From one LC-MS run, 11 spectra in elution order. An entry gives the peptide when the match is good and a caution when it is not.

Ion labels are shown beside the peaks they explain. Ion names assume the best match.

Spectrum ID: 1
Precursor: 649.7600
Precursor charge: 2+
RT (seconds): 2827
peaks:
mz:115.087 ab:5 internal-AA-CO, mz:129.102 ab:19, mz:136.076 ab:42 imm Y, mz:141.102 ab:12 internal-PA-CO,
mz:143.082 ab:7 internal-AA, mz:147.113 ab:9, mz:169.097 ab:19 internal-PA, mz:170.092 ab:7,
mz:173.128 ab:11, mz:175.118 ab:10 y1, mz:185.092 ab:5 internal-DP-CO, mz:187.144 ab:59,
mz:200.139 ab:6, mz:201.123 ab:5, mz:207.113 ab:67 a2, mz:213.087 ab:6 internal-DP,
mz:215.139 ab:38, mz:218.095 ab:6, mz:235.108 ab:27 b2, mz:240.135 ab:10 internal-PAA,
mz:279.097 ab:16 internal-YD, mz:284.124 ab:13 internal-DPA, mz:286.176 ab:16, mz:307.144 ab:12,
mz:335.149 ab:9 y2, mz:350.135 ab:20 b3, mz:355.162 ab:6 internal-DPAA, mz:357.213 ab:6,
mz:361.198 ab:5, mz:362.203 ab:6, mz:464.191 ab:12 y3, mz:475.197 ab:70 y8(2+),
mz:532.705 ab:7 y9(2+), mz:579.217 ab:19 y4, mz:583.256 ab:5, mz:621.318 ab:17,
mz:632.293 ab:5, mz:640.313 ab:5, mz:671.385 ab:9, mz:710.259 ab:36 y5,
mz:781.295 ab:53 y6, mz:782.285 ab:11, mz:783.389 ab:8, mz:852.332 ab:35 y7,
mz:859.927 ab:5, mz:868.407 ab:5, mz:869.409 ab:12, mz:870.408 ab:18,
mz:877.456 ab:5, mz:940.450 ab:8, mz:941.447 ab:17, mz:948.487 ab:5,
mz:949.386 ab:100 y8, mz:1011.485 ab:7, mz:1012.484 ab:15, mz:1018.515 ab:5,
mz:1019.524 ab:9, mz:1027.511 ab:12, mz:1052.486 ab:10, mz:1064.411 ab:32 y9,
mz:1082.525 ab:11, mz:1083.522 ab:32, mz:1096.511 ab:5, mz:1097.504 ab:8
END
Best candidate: AYDPAAMDEC(+57.02)R
Match probability: 99%
Other contenders: none found
Modifications: carbamidomethylation on C10
Chemical formula: C52H79N15O20S2
Error: -1.0 ppm
Neutral mass: 1297.505 Da

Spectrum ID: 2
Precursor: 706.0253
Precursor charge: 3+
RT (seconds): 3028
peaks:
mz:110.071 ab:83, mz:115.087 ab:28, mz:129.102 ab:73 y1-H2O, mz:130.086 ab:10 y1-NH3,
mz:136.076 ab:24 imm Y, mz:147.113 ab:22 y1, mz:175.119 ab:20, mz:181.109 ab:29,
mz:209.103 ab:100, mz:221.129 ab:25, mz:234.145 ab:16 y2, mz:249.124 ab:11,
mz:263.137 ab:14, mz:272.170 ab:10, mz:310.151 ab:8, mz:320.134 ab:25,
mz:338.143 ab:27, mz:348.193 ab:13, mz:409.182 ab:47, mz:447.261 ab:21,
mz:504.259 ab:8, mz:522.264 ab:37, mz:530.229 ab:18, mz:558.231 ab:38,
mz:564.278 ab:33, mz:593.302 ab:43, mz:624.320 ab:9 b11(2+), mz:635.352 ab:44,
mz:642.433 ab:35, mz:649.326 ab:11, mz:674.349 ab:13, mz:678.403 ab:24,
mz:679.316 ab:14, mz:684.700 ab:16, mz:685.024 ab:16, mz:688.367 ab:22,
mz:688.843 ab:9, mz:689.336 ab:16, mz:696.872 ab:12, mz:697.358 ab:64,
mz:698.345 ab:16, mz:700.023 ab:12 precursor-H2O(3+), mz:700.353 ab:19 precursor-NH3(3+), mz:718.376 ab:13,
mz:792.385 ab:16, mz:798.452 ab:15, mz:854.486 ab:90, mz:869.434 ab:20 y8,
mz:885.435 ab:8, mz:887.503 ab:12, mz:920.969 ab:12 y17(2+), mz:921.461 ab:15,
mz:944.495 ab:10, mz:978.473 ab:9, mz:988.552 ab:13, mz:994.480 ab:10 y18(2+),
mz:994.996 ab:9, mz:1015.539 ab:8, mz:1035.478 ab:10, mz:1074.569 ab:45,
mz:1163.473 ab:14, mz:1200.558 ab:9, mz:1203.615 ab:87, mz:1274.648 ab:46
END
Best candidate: KM(+15.99)ATIDKLTNDGTYSNLSK
Match probability: 90%
Other contenders: none found
Modifications: oxidation on M2
Chemical formula: C89H150N24O33S
Error: +1.1 ppm
Neutral mass: 2115.054 Da

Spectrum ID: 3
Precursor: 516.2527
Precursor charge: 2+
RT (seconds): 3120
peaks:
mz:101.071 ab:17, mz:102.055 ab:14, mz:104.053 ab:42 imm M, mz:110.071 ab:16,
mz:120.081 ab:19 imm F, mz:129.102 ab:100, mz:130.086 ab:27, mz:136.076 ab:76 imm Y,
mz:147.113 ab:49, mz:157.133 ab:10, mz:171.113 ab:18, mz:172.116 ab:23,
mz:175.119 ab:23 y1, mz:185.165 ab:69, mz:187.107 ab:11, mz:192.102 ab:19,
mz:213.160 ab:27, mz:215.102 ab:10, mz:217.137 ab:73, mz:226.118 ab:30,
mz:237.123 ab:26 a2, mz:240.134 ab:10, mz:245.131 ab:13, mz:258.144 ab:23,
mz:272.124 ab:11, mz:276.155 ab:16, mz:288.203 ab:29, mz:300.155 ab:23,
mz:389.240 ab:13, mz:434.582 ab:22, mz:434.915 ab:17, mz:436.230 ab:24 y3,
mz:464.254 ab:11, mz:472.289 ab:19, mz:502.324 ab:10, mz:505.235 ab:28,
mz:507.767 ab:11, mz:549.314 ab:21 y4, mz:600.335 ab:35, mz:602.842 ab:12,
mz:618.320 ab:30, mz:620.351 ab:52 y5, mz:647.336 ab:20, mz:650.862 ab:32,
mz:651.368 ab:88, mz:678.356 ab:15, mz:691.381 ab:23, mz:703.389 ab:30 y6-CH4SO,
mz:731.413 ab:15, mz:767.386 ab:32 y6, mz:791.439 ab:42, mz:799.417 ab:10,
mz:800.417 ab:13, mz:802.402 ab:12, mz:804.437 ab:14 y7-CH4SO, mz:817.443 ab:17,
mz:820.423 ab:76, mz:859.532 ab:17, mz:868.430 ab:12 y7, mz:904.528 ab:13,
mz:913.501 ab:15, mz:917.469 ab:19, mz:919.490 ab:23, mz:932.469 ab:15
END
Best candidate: YTM(+15.99)ALFNR
Match probability: 99%
Other contenders: none found
Modifications: oxidation on M3
Chemical formula: C46H70N12O13S
Error: +0.2 ppm
Neutral mass: 1030.491 Da

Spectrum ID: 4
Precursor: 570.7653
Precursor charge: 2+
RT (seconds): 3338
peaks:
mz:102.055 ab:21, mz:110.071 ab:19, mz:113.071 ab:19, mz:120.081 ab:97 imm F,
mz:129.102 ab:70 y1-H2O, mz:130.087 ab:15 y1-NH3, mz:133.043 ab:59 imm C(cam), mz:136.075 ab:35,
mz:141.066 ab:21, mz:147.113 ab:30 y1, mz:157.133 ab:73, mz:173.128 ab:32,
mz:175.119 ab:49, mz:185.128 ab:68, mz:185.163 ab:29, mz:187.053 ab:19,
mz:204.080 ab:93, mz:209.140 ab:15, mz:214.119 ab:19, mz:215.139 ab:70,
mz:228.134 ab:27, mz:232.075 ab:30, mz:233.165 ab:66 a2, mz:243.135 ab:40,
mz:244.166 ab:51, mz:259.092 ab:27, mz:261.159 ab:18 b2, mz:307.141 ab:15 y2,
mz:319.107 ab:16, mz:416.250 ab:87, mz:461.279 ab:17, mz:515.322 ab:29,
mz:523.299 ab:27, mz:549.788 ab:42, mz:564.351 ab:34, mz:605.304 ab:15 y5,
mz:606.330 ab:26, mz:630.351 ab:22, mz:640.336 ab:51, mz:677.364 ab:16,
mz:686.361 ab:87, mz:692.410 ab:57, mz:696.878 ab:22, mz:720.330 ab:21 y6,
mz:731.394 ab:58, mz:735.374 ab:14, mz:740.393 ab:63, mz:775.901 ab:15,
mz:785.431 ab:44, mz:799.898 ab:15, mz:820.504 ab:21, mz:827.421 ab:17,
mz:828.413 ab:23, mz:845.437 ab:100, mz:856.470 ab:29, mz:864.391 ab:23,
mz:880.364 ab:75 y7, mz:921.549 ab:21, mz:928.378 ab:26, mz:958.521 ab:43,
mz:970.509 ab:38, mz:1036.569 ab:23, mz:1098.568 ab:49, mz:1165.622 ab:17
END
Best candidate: FLC(+57.02)DLNAC(+57.02)K
Match probability: 90%
Other contenders: none found
Modifications: carbamidomethylation on C3 and carbamidomethylation on C8
Chemical formula: C48H77N13O15S2
Error: +5.0 ppm
Neutral mass: 1139.516 Da
Probable second peptide in the scan: IEEELGANAVYGYKR, charge 3, m/z 571.29; its peaks: 175.12 = y1; 243.14 = b2; 523.30 = y4; 686.36 = y5; 785.43 = y6; 856.47 = y7; 970.51 = y8; 1098.57 = y10

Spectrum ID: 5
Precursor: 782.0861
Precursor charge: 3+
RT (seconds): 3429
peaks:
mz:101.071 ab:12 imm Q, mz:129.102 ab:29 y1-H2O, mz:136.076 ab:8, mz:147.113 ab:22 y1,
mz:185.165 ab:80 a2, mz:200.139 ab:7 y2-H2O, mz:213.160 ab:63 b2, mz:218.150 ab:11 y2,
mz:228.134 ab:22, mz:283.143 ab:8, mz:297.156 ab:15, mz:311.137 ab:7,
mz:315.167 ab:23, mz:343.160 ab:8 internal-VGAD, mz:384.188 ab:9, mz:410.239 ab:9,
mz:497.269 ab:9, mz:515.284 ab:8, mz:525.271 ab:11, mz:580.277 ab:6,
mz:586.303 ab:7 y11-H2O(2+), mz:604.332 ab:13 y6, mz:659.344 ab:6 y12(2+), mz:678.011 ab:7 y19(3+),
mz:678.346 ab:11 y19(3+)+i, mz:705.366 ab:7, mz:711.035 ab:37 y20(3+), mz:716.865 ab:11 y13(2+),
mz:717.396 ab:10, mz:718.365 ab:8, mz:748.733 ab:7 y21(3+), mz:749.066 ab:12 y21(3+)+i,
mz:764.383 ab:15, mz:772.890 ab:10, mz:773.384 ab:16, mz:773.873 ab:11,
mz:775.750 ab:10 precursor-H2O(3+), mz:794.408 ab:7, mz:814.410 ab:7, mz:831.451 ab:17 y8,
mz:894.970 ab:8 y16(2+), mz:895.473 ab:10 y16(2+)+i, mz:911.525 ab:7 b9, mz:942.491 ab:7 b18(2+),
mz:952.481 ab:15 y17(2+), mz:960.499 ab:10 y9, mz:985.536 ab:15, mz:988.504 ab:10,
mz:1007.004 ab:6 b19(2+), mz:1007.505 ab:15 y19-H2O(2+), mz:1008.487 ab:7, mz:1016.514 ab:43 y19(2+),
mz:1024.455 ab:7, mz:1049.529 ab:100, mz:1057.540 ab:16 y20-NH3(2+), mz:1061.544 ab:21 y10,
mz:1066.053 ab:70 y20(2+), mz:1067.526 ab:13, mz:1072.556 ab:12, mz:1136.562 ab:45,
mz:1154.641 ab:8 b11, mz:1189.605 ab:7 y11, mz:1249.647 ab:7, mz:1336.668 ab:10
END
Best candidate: VIVGADKIDDKQTENLSGEIAK picked at isotope +1
Match probability: 90%
Other contenders: none found
Modifications: none
Chemical formula: C100H171N27O37
Neutral mass: 2343.236 Da (M+1 peak)
Probable second peptide in the scan: LNSLSPSATLAM(+15.99)SQK, charge 2, m/z 782.40; its peaks: 228.13 = b2; 315.17 = b3; 515.28 = b5; 580.28 = y5; 794.41 = y7; 1049.53 = y10; 1136.56 = y11; 1249.65 = y12; 1336.67 = y13

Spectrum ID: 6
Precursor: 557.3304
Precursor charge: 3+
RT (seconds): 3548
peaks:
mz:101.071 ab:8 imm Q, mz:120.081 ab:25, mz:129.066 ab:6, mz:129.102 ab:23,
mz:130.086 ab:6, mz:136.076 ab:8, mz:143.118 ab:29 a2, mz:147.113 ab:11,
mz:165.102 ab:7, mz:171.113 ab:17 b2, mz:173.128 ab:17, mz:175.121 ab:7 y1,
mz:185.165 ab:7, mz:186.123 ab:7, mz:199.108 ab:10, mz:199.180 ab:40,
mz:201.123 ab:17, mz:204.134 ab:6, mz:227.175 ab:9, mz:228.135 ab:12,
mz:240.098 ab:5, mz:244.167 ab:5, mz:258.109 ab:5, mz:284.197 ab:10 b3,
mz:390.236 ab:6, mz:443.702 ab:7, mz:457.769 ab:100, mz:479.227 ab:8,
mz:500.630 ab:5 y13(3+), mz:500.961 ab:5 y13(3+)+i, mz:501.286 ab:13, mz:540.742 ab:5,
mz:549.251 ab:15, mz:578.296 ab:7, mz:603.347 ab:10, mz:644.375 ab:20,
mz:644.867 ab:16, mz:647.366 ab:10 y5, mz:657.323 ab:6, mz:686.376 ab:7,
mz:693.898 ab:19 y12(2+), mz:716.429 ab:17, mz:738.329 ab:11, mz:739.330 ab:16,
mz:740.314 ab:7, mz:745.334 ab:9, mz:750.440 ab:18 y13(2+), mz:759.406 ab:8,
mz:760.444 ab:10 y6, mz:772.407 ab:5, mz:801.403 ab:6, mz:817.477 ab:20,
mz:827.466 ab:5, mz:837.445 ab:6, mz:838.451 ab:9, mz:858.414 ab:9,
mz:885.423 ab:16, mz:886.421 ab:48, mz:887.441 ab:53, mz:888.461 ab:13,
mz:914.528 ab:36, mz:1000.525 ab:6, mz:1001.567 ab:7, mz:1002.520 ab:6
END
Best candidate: GILVGKDVQLC(+57.02)ALKR
Match probability: 95%
Other contenders: none found
Modifications: carbamidomethylation on C11
Chemical formula: C73H132N22O20S
Error: -0.9 ppm
Neutral mass: 1668.969 Da
Probable second peptide in the scan: ISPTLNVSVGK, charge 2, m/z 557.83; its peaks: 147.11 = y1; 201.12 = b2; 204.13 = y2; 390.24 = y4; 603.35 = y6; 716.43 = y7; 817.48 = y8; 914.53 = y9; 1001.57 = y10

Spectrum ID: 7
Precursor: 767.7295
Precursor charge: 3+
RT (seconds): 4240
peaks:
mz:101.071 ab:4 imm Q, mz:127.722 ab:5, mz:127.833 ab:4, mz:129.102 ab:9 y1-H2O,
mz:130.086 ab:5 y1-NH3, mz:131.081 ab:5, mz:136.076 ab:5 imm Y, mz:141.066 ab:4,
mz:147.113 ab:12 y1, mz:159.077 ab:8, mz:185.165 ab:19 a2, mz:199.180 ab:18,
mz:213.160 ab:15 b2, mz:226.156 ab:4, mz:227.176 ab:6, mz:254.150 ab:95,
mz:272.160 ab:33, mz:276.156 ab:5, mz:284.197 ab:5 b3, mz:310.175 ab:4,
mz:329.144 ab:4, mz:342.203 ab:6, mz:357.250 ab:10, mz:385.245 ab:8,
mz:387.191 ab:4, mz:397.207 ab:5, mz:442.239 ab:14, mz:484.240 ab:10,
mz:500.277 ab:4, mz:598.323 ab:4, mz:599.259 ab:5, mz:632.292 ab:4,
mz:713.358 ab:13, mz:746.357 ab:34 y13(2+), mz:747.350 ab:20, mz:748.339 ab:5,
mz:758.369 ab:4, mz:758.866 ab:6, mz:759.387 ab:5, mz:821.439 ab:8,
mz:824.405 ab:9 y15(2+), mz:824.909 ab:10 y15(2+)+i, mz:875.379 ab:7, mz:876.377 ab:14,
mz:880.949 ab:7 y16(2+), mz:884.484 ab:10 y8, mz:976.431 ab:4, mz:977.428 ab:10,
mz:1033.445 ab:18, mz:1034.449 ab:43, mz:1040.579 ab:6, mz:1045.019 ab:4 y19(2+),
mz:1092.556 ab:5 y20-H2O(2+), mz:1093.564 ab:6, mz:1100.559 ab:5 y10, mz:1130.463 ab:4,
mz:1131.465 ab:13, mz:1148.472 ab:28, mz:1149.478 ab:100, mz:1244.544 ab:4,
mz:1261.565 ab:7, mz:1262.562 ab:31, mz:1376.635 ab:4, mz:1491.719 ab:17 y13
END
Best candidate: VLAEQIGVPMYSEPDSKNPVK
Match probability: 90%
Other contenders: none found
Modifications: none
Chemical formula: C102H165N25O33S
Error: -2.4 ppm
Neutral mass: 2300.167 Da
Probable second peptide in the scan: GTLIDGTEFDSSYK, charge 2, m/z 766.86; its peaks: 159.08 = b2; 272.16 = b3; 310.18 = y2; 385.25 = b4; 397.21 = y3; 484.24 = y4; 875.38 = y7; 976.43 = y8; 1033.45 = y9; 1148.47 = y10; 1261.57 = y11

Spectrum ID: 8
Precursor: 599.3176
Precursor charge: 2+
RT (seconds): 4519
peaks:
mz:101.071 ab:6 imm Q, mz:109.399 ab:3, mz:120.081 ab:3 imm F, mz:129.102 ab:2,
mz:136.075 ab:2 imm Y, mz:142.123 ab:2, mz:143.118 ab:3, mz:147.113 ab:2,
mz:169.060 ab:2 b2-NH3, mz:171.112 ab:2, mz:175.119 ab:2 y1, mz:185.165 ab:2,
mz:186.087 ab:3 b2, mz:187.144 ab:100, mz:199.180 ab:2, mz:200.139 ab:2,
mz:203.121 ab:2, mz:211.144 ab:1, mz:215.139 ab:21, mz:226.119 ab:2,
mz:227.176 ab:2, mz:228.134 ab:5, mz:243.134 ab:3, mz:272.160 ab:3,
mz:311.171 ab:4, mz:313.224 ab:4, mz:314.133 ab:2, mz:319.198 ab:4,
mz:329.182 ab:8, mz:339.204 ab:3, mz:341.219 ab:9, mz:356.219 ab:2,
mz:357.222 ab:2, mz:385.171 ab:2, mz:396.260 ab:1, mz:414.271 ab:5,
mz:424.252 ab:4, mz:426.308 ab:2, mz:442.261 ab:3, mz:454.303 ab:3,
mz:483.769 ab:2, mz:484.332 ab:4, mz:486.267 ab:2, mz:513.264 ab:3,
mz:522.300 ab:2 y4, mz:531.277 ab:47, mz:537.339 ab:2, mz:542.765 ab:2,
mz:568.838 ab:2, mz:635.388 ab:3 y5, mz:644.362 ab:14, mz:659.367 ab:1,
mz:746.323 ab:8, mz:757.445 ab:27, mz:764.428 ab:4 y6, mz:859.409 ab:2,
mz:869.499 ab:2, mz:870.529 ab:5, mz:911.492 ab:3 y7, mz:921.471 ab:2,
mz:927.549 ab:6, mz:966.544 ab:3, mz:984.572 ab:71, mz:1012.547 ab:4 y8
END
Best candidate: GQTFELYAIR
Match probability: 90%
Other contenders: none found
Modifications: none
Chemical formula: C55H84N14O16
Error: +1.4 ppm
Neutral mass: 1196.621 Da
Probable second peptide in the scan: TIGGIIIPDTAK, charge 2, m/z 599.86; its peaks: 147.11 = y1; 215.14 = b2; 272.16 = b3; 319.20 = y3; 329.18 = b4; 531.28 = y5; 644.36 = y6; 757.45 = y7; 870.53 = y8; 927.55 = y9; 984.57 = y10

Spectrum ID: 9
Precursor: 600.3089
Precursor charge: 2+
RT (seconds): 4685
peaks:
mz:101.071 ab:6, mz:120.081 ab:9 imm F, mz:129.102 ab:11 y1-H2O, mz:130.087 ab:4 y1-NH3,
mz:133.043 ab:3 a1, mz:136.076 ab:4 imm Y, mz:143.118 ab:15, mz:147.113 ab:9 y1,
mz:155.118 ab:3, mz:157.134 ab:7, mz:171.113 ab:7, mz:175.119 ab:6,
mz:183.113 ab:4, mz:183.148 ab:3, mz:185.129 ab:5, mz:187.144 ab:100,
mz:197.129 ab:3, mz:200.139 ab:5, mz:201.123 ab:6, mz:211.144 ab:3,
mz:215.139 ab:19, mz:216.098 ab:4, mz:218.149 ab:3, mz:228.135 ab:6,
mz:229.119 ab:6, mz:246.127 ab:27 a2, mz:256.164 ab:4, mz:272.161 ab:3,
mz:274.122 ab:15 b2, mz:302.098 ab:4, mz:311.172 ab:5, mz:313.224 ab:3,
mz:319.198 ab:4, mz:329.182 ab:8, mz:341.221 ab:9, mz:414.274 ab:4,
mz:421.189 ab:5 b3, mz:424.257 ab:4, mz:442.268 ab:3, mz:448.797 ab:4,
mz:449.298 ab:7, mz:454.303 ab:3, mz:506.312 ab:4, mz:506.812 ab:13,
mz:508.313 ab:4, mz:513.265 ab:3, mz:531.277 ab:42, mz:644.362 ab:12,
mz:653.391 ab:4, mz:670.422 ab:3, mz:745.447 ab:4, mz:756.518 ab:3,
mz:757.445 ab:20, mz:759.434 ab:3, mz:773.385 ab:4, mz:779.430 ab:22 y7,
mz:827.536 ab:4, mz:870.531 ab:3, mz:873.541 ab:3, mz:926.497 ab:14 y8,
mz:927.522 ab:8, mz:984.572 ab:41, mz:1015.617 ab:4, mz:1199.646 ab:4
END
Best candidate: C(+57.02)LFPLGTYTK
Match probability: 45%
Other contenders: C(+57.02)IFPLGTYTK (45%)
Neutral mass: 1198.603 Da
Probable second peptide in the scan: TIGGIIIPDTAK, charge 2, m/z 599.86; its peaks: 215.14 = b2; 218.15 = y2; 272.16 = b3; 319.20 = y3; 329.18 = b4; 442.27 = b5; 531.28 = y5; 644.36 = y6; 757.45 = y7; 870.53 = y8; 984.57 = y10

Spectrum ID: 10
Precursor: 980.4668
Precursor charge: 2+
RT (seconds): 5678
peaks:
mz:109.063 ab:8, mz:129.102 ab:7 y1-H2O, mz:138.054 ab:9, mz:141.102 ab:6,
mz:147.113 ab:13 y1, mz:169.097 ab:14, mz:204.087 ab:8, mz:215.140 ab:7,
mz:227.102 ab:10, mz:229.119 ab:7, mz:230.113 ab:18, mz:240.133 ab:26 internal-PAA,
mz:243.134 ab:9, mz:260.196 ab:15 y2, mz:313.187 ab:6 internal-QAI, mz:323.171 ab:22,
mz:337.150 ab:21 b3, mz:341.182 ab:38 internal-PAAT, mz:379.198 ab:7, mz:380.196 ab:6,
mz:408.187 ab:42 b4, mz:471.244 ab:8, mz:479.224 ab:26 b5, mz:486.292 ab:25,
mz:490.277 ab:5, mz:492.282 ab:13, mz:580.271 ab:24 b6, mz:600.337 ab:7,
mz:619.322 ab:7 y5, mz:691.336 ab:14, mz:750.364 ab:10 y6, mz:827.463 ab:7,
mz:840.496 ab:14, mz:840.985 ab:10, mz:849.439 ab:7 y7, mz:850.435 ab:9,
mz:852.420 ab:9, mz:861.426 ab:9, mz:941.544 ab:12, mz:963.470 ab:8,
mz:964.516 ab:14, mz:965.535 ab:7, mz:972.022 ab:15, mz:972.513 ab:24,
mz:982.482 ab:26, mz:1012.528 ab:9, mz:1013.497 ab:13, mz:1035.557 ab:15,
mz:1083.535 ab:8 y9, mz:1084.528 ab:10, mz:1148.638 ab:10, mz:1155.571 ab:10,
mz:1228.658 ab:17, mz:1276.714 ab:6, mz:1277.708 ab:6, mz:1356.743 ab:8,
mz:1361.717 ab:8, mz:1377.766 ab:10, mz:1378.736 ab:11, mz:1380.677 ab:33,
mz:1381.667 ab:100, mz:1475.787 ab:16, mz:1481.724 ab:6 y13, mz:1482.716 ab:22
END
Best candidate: (-17.03)-QQPAATPEAAYVMC(+57.02)QAIK
Match probability: 99%
Other contenders: none found
Modifications: cyclisation to pyroglutamate on the N-terminus and carbamidomethylation on C14
Chemical formula: C85H134N22O27S2
Error: -2.0 ppm
Neutral mass: 1958.919 Da
Probable second peptide in the scan: EIVELTQLAHNLNPELK, charge 2, m/z 981.04; its peaks: 243.13 = b2; 471.24 = b4; 486.29 = y4; 600.34 = y5; 827.46 = y7; 964.52 = y8; 1035.56 = y9; 1148.64 = y10; 1475.79 = b13

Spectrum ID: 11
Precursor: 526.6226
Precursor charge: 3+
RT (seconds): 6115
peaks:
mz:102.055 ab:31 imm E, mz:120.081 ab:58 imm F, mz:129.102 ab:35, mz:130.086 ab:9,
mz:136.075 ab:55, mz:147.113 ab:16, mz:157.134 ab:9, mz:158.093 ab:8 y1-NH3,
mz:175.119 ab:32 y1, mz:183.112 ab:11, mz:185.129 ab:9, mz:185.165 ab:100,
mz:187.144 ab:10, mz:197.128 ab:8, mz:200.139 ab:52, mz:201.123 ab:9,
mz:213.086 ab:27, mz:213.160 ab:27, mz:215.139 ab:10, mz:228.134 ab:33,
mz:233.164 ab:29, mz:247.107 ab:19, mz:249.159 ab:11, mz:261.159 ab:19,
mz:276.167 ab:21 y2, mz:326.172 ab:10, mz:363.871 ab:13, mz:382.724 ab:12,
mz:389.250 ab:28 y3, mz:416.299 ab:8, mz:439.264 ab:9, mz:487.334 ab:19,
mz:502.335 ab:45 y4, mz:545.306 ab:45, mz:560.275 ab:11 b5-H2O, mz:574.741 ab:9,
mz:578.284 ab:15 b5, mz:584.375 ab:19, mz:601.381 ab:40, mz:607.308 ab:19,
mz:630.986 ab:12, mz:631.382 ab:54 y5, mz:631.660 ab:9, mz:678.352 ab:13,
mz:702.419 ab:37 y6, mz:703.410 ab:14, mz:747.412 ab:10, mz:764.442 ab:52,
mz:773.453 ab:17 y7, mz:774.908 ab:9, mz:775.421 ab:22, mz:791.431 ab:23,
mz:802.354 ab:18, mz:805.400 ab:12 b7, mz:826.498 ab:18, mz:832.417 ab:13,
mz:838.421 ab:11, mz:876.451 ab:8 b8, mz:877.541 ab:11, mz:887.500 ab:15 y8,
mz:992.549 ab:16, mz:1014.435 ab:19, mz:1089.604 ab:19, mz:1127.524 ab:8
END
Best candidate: FSETLLNAAELITR
Match probability: 99%
Other contenders: none found
Modifications: none
Chemical formula: C70H116N18O23
Error: -0.1 ppm
Neutral mass: 1576.846 Da
Probable second peptide in the scan: VINLDKDSEPDIYNAIKR, charge 4, m/z 526.53; its peaks: 213.16 = b2; 416.30 = y3; 487.33 = y4; 601.38 = y5; 764.44 = y6; 992.55 = y8; 1089.60 = y9

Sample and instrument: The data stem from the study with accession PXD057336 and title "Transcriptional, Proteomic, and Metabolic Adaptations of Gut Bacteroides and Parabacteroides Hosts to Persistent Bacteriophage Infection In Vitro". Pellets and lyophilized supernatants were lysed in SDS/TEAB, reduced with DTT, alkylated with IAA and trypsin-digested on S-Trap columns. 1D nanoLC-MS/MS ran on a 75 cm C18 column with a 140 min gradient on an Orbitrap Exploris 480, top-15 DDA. The protease used was trypsin. Acquired on Orbitrap Exploris 480 with HCD.